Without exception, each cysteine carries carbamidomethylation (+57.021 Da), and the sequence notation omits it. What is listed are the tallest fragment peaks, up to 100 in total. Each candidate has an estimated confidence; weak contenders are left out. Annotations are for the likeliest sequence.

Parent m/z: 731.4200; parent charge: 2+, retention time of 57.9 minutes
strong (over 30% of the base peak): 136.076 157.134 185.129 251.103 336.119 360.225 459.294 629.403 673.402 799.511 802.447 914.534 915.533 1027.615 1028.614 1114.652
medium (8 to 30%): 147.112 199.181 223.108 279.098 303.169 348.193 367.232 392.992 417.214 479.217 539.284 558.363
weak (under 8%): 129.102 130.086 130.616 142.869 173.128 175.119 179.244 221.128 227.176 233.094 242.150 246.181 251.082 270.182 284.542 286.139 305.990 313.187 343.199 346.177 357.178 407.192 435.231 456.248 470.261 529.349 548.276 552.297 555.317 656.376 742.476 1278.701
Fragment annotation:
- y1-18, 129.102
- y1-17, 130.086
- Imm-Y, 136.076
- y1, 147.112
- a2, 157.134
- b2, 185.129
- int YS-28, 223.108
- int YS-18, 233.094
- int GLA, 242.150
- y2, 246.181
- int YS, 251.103
- int AVV, 270.182
- int LDG, 286.139
- int VVN, 313.187
- y3-17, 343.199
- b3, 348.193
- int DGLA, 357.178
- y3, 360.225
- b4-18, 417.214
- b4, 435.231
- y4, 459.294
- int YSLD, 479.217
- y5, 558.363
- y6, 629.403
- y7, 742.476
- y8, 799.511
- y9, 914.534
- y10, 1027.615
- y11, 1114.652
Shortlist:
- ALYSLDGLAVVNVK | very strong
Formula: C67H112N16O20 | Intensity explained: 62% | Organism: Homo sapiens | Measured neutral mass: 1460.825 Da

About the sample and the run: The sample was sourced from Homo sapiens. Precursor fragmentation: HCD.